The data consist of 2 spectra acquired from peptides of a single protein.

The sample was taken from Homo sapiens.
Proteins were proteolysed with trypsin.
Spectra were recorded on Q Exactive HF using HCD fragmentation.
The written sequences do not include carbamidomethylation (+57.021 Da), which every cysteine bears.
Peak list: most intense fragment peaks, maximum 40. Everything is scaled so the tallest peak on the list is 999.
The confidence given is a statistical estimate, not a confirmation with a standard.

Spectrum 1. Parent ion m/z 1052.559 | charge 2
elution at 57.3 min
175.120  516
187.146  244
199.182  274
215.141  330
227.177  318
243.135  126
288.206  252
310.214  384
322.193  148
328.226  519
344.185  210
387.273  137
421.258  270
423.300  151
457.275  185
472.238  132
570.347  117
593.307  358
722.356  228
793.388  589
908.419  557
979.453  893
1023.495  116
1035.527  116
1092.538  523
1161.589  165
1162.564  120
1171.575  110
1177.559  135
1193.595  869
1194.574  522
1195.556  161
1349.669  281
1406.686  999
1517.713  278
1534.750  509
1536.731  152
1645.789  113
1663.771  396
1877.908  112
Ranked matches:
#1 LITLEQGK[Formyl]TLADAEGDVFR | 90%
Peaks accounted for:
- y13, 1406.686
- y9, 979.453
- y11, 1193.595
- y7, 793.388
- y8, 908.419
- y10, 1092.538
- b3, 328.226
- y1, 175.120
- y14, 1534.750
- y15, 1663.771
- b3-H2O, 310.214
- y5, 593.307
- IT internal, 215.141
- b2, 227.177
- y12, 1349.669
- y14-NH3, 1517.713
- a2, 199.182
- y3, 421.258
- IT-CO internal, 187.146
- y6, 722.356
- TLE internal, 344.185
- b4-H2O, 423.300
- y2, 322.193
- LE internal, 243.135
- b5, 570.347
- y15-H2O, 1645.789
- y17, 1877.908

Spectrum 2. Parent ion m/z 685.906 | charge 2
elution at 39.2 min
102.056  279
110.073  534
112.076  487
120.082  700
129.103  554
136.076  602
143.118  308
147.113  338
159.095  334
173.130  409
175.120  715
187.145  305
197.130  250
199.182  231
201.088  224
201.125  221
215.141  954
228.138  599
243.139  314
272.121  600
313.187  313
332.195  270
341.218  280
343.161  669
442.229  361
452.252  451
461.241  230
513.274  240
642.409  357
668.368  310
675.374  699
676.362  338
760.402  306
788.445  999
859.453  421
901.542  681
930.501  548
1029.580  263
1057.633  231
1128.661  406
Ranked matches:
#1 EIAK[Formyl]LITLEQGK | 90%
Peaks accounted for:
- y7, 788.445
- a2, 215.141
- y6, 675.374
- y8, 901.542
- y1-H2O, 129.103
- b4-H2O, 452.252
- y10, 1128.661
- y1, 147.113
- b2, 243.139
- IAK[Formyl] internal, 341.218
- a1, 102.056
- y3, 332.195
- y9, 1057.633
- y4, 461.241

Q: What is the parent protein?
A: Methylmalonate-semialdehyde/malonate-semialdehyde dehydrogenase [acylating], mitochondrial (ALDH6A1, Q02252).

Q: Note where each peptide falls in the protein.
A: EIAKLITLEQGK (118-129), LITLEQGKTLADAEGDVFR (122-140).

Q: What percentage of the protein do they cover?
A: 23 of 535 residues (4%).